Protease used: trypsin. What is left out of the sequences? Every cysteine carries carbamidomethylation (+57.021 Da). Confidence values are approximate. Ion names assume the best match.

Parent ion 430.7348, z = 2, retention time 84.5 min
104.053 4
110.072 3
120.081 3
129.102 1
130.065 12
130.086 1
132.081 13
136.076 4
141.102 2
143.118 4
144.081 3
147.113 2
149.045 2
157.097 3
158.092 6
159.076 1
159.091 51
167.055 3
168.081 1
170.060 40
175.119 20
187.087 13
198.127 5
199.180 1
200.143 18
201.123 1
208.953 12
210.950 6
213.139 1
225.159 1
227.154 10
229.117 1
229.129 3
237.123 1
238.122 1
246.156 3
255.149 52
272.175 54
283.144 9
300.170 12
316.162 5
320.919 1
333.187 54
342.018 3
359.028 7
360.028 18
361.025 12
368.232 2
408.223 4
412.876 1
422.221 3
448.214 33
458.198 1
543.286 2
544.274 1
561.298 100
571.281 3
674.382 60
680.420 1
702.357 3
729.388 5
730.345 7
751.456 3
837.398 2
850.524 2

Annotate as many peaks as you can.
175.119 -> y1+, 246.156 -> y2+, 333.187 -> y3+, 448.214 -> y4+, 561.298 -> y5+, 674.382 -> y6+, 300.170 -> b2+, 158.092 -> y1-NH3+, 229.129 -> y2-NH3+, 316.162 -> y3-NH3+, 543.286 -> y5-H2O+, 544.274 -> y5-NH3+, 272.175 -> a2+, 422.221 -> precursor-NH3++, 159.076 -> int SA, 201.123 -> int ID-CO, 229.117 -> int ID, 159.091 -> imm W

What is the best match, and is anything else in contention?
WLIDSAR (prob. 0.98)

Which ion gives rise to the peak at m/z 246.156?
mz=246.156; ion=y2+; description=the last 2 residues (AR), charge 1+